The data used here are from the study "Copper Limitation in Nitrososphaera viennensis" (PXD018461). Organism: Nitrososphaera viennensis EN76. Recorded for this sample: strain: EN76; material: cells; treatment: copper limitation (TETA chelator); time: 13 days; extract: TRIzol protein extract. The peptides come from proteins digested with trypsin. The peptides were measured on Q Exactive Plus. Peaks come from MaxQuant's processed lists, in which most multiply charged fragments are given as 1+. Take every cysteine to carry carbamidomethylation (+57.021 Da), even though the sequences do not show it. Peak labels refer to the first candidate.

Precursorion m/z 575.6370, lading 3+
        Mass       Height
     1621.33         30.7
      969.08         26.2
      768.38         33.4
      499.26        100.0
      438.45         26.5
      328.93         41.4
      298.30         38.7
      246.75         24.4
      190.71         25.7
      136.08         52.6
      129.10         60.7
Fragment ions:
b4+: 499.26
y1-H2O+: 129.10
immonium Y: 136.08
y6+: 768.38
Shortlist:
#1 DIRNPVVYKYDQSK (60%)